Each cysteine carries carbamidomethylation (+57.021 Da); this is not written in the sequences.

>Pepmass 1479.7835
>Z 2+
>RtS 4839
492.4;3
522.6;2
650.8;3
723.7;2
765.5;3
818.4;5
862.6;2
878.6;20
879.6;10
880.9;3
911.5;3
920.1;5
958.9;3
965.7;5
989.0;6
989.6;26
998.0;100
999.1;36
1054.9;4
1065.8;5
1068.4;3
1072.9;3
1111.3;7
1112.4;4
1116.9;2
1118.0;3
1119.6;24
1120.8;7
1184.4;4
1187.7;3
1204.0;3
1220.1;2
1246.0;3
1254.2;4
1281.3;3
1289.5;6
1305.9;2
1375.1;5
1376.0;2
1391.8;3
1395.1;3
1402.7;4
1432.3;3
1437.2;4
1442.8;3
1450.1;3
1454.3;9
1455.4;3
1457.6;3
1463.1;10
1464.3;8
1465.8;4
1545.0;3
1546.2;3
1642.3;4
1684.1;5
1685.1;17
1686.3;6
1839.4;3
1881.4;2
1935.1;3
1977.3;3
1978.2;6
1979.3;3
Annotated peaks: 818.4 b8-H2O; 878.6 y8; 879.6 y8 M+1; 998.0 y18²⁺; 1391.8 y12; 1977.3 y18-NH3
Candidate: SLFSSAENEPPVPLVGNWRPPQPVKGR (possible, 60%); else something else (possible, 40%)

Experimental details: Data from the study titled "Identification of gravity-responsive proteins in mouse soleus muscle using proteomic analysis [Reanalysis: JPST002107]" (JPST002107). In terms of species, the sample is from Mus musculus. Soleus muscle proteins, apparently split into soluble and insoluble fractions, tryptic digestion, LC-MS/MS data-dependent acquisition on LTQ Orbitrap Elite; Mascot search against UniProt, 1% FDR; label-free quantification in Progenesis. Recorded for this sample: strain: C57BL/6J; material: soleus muscle; treatment: hypergravity. Digestion: trypsin. Instrument | LTQ Orbitrap Elite. The fragment scans are low resolution (about ±0.5 m/z).